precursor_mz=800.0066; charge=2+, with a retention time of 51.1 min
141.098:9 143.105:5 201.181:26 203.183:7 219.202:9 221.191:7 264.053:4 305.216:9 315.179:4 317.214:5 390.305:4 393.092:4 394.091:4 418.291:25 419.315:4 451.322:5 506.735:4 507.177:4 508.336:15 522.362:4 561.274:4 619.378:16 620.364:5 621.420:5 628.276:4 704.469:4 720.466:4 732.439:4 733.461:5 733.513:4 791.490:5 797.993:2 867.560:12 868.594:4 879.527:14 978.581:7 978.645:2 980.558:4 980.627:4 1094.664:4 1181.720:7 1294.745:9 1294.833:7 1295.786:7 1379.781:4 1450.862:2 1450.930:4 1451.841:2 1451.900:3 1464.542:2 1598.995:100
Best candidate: (itraq8)-LSNIFVIGK(itraq8), almost certain, 99%
Elemental formula: C61[13C]14H127N17[15N]2O18
Calculated monoisotopic mass: 1598.0017 Da
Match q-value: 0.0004
Protein match: Small ribosomal subunit protein eS4, X isoform (RPS4X, P62701)
Location: 222-230
Species: Homo sapiens
Residues the ladder does not order: S2-N3
Fragment assignments: 390.305 -> a1, 418.291 -> b1, 451.322 -> y1, 508.336 -> y2, 619.378 -> b3, 621.420 -> y3, 791.490 -> prec-NH3++, 867.560 -> y5, 879.527 -> b5, 978.581 -> b6, 980.627 -> y6, 1181.720 -> y8, 1598.995 -> prec

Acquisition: Taxonomy: Homo sapiens. enzyme=trypsin. The peptides were measured on TripleTOF 5600.